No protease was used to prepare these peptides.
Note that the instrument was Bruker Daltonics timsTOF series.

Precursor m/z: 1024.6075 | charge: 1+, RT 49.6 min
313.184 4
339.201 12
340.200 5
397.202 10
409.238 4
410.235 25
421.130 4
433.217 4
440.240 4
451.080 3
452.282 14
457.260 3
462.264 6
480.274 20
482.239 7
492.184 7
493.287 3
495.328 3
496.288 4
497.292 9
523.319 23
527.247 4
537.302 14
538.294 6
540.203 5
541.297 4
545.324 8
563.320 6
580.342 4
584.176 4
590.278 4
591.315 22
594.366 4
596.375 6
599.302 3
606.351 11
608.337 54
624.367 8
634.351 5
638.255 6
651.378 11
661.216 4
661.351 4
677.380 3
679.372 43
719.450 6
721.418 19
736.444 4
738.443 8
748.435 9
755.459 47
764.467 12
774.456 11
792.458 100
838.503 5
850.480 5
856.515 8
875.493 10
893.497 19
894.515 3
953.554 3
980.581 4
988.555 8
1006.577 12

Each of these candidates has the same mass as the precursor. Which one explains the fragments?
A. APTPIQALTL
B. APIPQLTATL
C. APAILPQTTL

Result: A, APTPIQALTL. Counting the matched b and y ions gives 9 for A, 5 for B and 5 for C.

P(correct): 0.90
Peak labels:
  545.32 y5
  755.46 y7 +PI
  856.52 y8 +T
  953.55 y9 +P
  480.27 b5
  608.34 b6 +Q
  679.37 b7 +A
  792.46 b8 +L
  893.50 b9 +T
  738.44 y7-17
  838.50 y8-18
  462.26 b5-18
  591.32 b6-17
  661.35 b7-18
  774.46 b8-18
  875.49 b9-18
  452.28 a5
  580.34 a6
  651.38 a7
  764.47 a8
  1006.58 precursor-18
  313.18 internal IQA
  339.20 internal PIQ
  409.24 internal PTPI
  410.24 internal PIQA
  440.24 internal TPIQ
  523.32 internal PIQAL
  537.30 internal PTPIQ
  624.37 internal PIQALT
  340.20 internal PIQ iso1
  894.52 b9 iso1